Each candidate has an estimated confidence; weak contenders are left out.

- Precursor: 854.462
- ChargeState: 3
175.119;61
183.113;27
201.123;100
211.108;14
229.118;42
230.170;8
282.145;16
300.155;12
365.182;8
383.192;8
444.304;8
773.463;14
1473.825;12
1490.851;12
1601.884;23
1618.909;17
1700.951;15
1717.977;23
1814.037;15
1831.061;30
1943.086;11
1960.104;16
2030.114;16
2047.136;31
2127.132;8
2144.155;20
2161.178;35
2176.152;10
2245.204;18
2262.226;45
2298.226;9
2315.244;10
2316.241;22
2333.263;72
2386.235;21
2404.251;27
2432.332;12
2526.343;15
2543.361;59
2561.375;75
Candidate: EVATNSELVQSGK[TMT6plex]SEISELRR (prob. 99%)
Modified residues: a TMT 6/10/11-plex tag on K13; Elemental formula: C104[13C]4H186N31[15N]O39; Calculated monoisotopic mass: 2560.3659 Da; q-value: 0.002; Order not fixed by the main ion series: S11-E15, I16-E18, L19-R20
Explained peaks: 201.123 -> a2; 2561.375 -> precursor; 2333.263 -> y19; 175.119 -> y1; 2262.226 -> y18; 229.118 -> b2; 2161.178 -> y17; 2047.136 -> y16; 1831.061 -> y14; 1717.977 -> y13; 1601.884 -> y12-NH3; 2316.241 -> y19-NH3; 2144.155 -> y17-NH3; 2245.204 -> y18-NH3; 1618.909 -> y12; 282.145 -> b3-H2O; 1960.104 -> y15; 2030.114 -> y16-NH3; 1814.037 -> y14-NH3; 1700.951 -> y13-NH3; 773.463 -> y6; 211.108 -> b2-H2O; 300.155 -> b3; 2432.332 -> y20; 1490.851 -> y11; 1473.825 -> y11-NH3; 1943.086 -> y15-NH3; 2315.244 -> y19-H2O; 230.170 -> cleaved tag; 383.192 -> b4-H2O; 444.304 -> y3

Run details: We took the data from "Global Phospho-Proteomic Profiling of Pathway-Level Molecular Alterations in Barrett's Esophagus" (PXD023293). The sample was prepared from Homo sapiens. The protein sample was treated with trypsin for digestion. Spectra were acquired on Q Exactive HF-X. Multiply charged fragments may be listed at their singly charged m/z, since the data were charge-deconvoluted.